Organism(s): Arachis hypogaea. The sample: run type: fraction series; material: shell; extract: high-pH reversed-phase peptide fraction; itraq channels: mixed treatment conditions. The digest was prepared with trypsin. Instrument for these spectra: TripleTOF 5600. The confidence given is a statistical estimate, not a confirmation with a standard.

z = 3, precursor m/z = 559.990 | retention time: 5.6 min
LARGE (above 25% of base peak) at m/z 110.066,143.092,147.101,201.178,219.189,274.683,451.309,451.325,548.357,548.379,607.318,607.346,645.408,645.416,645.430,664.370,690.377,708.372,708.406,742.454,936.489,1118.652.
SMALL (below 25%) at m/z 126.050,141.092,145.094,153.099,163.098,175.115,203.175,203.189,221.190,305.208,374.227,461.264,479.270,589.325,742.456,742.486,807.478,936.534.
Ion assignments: 690.377 -> b4-H2O, 548.379 -> y2, 708.372 -> b4, 645.430 -> y3, 451.325 -> y1, 607.346 -> b3, 936.489 -> b6, 461.264 -> b2-H2O, 742.486 -> y4, 479.270 -> b2, 589.325 -> b3-H2O
Top candidate: (itraq8)-SSQTVEPPPK(itraq8) (near certain)
Modified residues: an iTRAQ 8-plex tag on the N-terminus and an iTRAQ 8-plex tag on K10
Monoisotopic mass: 1676.9559 Da
Bonds covered: 7 of 9
Protein match: RRM domain-containing protein (Ahy_B06g083775, A0A444YQM0)
Protein's organism: Arachis hypogaea
Measured neutral mass: 1676.948 Da